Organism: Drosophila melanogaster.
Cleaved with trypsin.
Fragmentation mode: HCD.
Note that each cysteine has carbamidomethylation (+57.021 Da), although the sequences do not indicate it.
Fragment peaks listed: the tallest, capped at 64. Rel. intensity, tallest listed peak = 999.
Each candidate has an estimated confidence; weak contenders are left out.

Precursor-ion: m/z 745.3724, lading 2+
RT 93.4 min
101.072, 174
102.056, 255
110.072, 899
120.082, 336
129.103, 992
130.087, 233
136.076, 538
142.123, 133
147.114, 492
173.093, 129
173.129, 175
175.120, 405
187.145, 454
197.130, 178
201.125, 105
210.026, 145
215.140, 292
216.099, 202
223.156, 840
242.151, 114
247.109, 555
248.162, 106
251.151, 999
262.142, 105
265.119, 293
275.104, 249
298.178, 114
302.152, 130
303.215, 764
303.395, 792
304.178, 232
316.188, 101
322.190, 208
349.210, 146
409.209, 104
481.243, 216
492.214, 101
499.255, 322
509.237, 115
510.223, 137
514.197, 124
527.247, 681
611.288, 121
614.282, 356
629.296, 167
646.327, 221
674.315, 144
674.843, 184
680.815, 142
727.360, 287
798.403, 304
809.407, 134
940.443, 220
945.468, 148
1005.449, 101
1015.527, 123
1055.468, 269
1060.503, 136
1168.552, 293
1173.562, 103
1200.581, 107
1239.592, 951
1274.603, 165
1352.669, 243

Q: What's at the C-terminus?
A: Residue: arginine (R).

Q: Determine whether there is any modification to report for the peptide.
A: None to report.

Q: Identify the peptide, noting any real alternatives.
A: HLALDMYMPDKR
Confidence in the match: 0.99
Not ruled out: none

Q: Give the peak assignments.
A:
ion	m/z
imm. H	110.07
imm. Y	136.08
y1+	175.12
a2+	223.16
b2+	251.15
y2+	303.22
b3-H2O+	304.18
b3+	322.19
y10-H2O++	611.29
y6+	809.41
y7+	940.44
y8+	1055.47
y9+	1168.55
y10+	1239.59
y11+	1352.67

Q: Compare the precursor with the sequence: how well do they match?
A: The calculated value is m/z 745.3681, and the resulting error is +5.7 ppm.

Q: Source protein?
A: Large ribosomal subunit protein uL6 (RpL9, P50882), residues 40 to 51.